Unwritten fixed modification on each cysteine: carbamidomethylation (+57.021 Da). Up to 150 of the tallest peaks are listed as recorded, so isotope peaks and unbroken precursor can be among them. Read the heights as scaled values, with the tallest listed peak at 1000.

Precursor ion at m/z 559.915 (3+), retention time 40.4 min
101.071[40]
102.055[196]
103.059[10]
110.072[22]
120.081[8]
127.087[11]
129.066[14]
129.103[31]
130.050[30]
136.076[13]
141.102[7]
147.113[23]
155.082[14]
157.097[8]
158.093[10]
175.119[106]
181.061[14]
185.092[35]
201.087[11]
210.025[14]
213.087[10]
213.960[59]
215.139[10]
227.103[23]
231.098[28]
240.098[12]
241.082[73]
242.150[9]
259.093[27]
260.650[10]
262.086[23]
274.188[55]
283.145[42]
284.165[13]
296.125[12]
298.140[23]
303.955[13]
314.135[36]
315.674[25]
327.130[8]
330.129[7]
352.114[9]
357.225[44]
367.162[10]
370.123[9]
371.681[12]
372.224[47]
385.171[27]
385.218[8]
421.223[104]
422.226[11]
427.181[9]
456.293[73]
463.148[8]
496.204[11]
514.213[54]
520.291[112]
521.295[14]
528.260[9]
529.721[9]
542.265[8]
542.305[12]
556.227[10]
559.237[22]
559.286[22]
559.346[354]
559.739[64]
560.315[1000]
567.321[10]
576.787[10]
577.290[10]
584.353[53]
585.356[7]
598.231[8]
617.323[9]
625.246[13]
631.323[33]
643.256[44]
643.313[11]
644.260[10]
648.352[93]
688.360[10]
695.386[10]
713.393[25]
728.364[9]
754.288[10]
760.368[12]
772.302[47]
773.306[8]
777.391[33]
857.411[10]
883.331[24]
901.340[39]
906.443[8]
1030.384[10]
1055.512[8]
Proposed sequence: SPEAEEEEEQVM(+15.99)VR, probability 98%
Modifications: oxidation on M12
Calculated mass: 1676.7199 Da
Cleavages seen: 12 of 13
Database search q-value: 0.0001
Taxon: Mus musculus
Observed mass: 1676.723 Da
Annotated peaks:
immonium Q	101.071
immonium E	102.055
immonium E iso1	103.059
a2	157.097
y1-NH3	158.093
y1	175.119
b2	185.092
internal EA	201.087
internal PE	227.103
internal EE-CO	231.098
internal EE-H2O	241.082
internal EE	259.093
y4^2+	260.650
y2	274.188
b3-H2O	296.125
internal PEA	298.140
b3	314.135
internal EAE	330.129
y3-CH4SO	357.225
b4-H2O	367.162
b4	385.171
y3	421.223
y3 iso1	422.226
internal PEAE	427.181
y4-CH4SO	456.293
b5-H2O	496.204
b5	514.213
y4	520.291
y4 iso1	521.295
internal PEAEE	556.227
y5-CH4SO	584.353
y5-CH4SO iso1	585.356
b6-H2O	625.246
y5-NH3	631.323
b6	643.256
b6 iso1	644.260
y5	648.352
y6-CH4SO	713.393
b7-H2O	754.288
y6-NH3	760.368
b7	772.302
b7 iso1	773.306
y6	777.391
b8-H2O	883.331
b8	901.340
y7	906.443
b9	1030.384

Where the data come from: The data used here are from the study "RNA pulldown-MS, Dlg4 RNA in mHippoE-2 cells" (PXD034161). Material from Mus musculus was analysed. Conditions of this sample: strain: mHippoE-2; material: hippocampal cell line lysate; extract: RNA pulldown, streptavidin-agarose, biotin elution. The proteins were cleaved with trypsin. Data acquired on Q Exactive HF.